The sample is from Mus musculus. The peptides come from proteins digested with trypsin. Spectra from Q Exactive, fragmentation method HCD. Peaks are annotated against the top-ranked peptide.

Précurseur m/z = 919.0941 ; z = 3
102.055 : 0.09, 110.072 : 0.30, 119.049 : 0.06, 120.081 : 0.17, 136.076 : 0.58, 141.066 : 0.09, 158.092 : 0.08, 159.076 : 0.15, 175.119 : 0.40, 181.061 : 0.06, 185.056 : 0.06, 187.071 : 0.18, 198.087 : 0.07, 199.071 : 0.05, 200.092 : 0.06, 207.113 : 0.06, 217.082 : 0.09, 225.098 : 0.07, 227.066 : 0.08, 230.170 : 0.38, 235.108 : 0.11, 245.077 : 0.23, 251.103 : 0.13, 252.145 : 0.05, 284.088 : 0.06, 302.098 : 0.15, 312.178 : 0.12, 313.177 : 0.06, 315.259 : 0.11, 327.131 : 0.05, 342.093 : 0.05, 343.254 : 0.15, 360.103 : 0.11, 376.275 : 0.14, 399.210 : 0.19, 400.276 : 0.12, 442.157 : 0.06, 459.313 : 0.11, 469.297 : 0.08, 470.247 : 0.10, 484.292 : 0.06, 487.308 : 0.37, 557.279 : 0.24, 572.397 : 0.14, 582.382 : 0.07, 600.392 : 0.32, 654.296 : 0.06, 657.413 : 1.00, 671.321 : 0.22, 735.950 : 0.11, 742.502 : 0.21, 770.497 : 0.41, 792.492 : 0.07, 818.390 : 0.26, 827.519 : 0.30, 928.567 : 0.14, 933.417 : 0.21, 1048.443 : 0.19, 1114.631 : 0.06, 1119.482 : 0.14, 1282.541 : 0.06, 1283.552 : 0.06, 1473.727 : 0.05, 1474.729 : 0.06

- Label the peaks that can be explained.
  175.119 y1 | 312.178 y2 | 399.210 y3 | 470.247 y4 | 557.279 y5 | 671.321 y6 | 818.390 y7 | 933.417 y8 | 1048.443 y9 | 1119.482 y10 | 1282.541 y11 | 343.254 b1 | 400.276 b2 | 487.308 b3 | 600.392 b4 | 657.413 b5 | 770.497 b6 | 827.519 b7 | 928.567 b8 | 1114.631 b10 | 1473.727 b13 | 158.092 y1-NH3 | 654.296 y6-NH3 | 469.297 b3-H2O | 582.382 b4-H2O | 315.259 a1 | 459.313 a3 | 572.397 a4 | 742.502 a6 | 141.066 GT-H2O internal | 159.076 GT internal | 187.071 GE internal | 207.113 YA-CO internal | 217.082 ED-CO internal | 225.098 SH internal | 227.066 ED-H2O internal | 235.108 YA internal | 245.077 ED internal | 284.088 GED-H2O internal | 302.098 GED internal | 342.093 DED-H2O internal | 360.103 DED internal | 102.055 imm. E | 110.072 imm. H | 120.081 imm. F | 136.076 imm. Y | 230.170 whole tag | 1283.552 y11 isotope | 1474.729 b13 isotope

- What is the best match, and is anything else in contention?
  [+229.1629]-IGSLGLGTGEDEDYADDFNSASHR
ID confidence: secure

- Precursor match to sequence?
  Referenced to the computed m/z of 919.0930, the error is +1.2 ppm.

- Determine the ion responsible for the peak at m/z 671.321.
  The signal at m/z 671.321 corresponds to y6, namely the last 6 residues (NSASHR), charge 1+.

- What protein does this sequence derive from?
  Centrosomal protein 43 (Cep43, Q66JX5), residues 324 to 347.

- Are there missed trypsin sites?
  Zero.